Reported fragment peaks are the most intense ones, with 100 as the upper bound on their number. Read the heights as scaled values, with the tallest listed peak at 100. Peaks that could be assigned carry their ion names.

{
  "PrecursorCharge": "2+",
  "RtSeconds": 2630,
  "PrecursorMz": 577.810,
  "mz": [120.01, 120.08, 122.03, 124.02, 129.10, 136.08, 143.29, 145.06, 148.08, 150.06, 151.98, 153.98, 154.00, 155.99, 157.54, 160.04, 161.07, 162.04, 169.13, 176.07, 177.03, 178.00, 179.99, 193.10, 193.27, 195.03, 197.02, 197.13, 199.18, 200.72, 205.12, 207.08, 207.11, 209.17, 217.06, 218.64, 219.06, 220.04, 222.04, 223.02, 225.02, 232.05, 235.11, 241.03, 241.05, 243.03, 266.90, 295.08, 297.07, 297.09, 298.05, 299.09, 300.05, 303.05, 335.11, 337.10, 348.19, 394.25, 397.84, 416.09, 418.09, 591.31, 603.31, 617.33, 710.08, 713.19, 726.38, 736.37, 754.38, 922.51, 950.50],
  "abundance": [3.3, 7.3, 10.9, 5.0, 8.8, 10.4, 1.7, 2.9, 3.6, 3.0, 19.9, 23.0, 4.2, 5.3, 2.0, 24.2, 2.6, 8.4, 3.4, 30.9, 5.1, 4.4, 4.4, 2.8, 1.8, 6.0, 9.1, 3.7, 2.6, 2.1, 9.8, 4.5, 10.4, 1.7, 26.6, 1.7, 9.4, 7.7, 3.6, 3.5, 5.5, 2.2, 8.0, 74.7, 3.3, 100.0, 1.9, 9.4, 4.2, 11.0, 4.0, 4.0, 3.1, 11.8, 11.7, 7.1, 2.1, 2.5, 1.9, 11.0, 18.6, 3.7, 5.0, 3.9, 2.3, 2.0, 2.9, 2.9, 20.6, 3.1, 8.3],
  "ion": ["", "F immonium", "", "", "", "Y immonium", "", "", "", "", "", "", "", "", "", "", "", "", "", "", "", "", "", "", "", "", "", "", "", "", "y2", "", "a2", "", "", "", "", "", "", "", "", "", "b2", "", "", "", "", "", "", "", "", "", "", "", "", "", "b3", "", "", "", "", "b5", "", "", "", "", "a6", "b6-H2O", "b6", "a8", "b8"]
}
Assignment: SFIKDYPVVS (55%)
Precursor neutral mass: 1153.605 Da

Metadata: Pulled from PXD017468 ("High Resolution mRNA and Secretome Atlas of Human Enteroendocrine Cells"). The sample under study is from Homo sapiens. Sample conditions: material: organoid conditioned medium; treatment: forskolin; dose: 10 µM; time: 24 h secretion after 5 days differentiation; extract: 10 kDa filtrate, endogenous peptides. Proteins were proteolysed with trypsin. Fragmentation by HCD; spectra measured on Q Exactive HF.